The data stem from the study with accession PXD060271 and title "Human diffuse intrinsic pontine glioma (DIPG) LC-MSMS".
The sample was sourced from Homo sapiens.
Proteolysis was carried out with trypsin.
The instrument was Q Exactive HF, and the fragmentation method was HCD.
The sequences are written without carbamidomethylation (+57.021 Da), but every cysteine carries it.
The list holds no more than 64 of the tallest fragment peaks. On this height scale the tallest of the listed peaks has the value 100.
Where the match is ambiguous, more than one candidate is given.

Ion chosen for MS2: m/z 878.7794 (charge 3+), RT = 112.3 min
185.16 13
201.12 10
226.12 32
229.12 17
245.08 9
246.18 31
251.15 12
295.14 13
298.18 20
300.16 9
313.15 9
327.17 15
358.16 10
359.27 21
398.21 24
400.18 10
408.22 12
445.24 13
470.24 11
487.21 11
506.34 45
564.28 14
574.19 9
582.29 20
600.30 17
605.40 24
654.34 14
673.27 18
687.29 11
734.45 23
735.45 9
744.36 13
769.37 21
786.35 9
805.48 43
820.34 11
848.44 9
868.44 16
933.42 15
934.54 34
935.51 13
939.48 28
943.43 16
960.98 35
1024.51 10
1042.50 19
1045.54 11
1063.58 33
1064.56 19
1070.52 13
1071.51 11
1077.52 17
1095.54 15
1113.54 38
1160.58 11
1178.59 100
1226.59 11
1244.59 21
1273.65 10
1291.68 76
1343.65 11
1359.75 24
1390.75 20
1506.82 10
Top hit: SSPQSILDDVAMVLDEEAEVFIVK
Confidence in the match: firm, 99%
Lower-ranked matches: n/a
Modified residues: none
Chemical formula: C116H188N26O41S
Theoretical neutral mass: 2633.3146 Da
Precursor error: +0.7 ppm
Matched intensity: 63%
Cleavages seen: 17 of 23
Protein match: RNA-binding protein 25 (RBM25, P49756)
Protein positions: 802-825
Observed mass: 2633.316 Da
Cleavage: one end was not made by the enzyme
Explained peaks:
SI internal	201.12
PQ internal	226.12
LD internal	229.12
DE internal	245.08
y2	246.18
SPQ-H2O internal	295.14
AEV internal	300.16
SPQ internal	313.15
LDE internal	358.16
y3	359.27
b4	400.18
b5	487.21
y4	506.34
b6-H2O	582.29
b6	600.30
y5	605.40
y6	734.45
y7	805.48
y8	934.54
b9	943.43
b10-H2O	1024.51
b10	1042.50
y9-H2O	1045.54
y9	1063.58
b11-H2O	1095.54
b11	1113.54
y10-H2O	1160.58
y10	1178.59
b12-H2O	1226.59
b12	1244.59
y11-H2O	1273.65
y11	1291.68
b13	1343.65
y12	1390.75